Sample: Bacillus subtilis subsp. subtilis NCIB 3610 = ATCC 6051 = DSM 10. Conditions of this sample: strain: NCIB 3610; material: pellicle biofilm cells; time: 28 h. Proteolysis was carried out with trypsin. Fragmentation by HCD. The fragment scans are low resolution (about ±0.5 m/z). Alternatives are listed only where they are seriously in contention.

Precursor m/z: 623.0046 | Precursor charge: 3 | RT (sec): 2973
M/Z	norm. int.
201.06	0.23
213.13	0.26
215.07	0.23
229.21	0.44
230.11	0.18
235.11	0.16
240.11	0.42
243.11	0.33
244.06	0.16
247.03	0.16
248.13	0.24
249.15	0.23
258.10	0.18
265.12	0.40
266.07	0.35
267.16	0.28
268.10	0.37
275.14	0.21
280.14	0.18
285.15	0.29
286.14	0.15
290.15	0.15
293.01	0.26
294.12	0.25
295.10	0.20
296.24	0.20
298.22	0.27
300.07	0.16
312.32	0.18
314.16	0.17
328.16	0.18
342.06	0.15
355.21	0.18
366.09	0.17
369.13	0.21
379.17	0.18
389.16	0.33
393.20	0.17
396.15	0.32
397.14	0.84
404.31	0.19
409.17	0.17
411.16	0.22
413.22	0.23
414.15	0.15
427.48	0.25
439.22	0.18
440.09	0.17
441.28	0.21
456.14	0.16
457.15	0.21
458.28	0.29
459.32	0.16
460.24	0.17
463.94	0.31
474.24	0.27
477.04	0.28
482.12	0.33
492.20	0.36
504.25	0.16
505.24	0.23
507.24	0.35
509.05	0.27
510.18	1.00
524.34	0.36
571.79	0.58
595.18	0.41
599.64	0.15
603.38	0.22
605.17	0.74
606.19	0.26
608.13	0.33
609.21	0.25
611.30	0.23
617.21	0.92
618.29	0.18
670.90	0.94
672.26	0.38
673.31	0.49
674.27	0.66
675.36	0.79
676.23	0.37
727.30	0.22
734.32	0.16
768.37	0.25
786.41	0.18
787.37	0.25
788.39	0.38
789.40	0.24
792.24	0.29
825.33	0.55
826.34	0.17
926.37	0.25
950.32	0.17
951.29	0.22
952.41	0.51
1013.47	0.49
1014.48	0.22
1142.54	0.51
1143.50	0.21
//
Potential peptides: no peptide assigned
Neutral mass: 1865.992 Da